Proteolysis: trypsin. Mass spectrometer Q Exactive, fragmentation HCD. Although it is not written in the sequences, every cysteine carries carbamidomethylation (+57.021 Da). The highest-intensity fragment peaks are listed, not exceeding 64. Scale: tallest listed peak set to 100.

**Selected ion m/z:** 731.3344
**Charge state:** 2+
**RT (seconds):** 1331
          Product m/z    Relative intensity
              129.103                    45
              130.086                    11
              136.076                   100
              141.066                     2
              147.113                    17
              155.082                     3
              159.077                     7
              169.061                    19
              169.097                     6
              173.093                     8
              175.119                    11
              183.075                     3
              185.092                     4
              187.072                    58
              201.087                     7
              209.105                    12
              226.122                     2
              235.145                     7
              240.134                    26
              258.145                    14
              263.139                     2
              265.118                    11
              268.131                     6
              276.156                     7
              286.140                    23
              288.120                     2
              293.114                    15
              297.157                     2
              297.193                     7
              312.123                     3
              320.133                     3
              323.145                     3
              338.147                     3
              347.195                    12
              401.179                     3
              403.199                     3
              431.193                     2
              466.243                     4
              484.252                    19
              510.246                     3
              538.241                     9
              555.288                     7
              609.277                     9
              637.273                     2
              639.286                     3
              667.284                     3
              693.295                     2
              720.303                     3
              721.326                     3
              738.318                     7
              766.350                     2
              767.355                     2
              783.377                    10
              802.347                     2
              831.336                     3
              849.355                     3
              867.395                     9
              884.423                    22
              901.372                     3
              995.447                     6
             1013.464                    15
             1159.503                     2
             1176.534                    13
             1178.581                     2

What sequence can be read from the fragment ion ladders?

Taking the precursor at m/z 731.3344 with its charge of 2+, we get a neutral mass of 1460.654 Da.

y ladder, read from the C-terminal end, beginning with water plus a proton (19.018):
y1 147.113: +128.095 = K
y2 276.156: +129.043 = E
y3 347.195: +71.039 = A
y4 484.252: +137.057 = H
y5 555.288: +71.036 = A
y7 783.377: +228.089 = a mass that would fit M + P, or N + N
y8 884.423: +101.046 = T
y9 1013.464: +129.041 = E
y10 1176.534: +163.070 = Y
Intact peptide (MH+) less the final y ion: 285.13 = a mass that would fit E + R

The b series is read from the N-terminus and starts from a proton (1.007):
b? 187.072: +186.065 = a mass that would fit W, or A + D, or E + G
b? 286.140: +99.068 = V

The steps fix [186.065]VYET[228.089]AHAEK, where a mass stands for residues that they leave open.

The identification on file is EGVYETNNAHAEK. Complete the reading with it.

Gap 186.065 -> EG (186.064)
Gap 228.089 -> NN (228.086)
Its calculated mass is 1460.653 Da, and the precursor gives 1460.654.

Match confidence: 0.99
Marked peaks: y1-H2O+ 129.103; y1-NH3+ 130.086; imm Y 136.076; y1+ 147.113; a2+ 159.077; b2-H2O+ 169.061; int. AE-CO 173.093; int. AE-H2O 183.075; b2+ 187.072; int. AE 201.087; int. AH 209.105; int. VY-CO 235.145; a3+ 258.145; int. VY 263.139; int. YE-CO 265.118; b3-H2O+ 268.131; y2+ 276.156; b3+ 286.140; int. YE 293.114; int. NAH 323.145; int. HAE 338.147; y3+ 347.195; int. TNNA 401.179; b4-H2O+ 431.193; y4-H2O+ 466.243; y4+ 484.252; y5+ 555.288; y7-NH3+ 766.350; y7+ 783.377; y8-NH3+ 867.395; y8+ 884.423; y9-H2O+ 995.447; y9+ 1013.464; y10-NH3+ 1159.503; y10+ 1176.534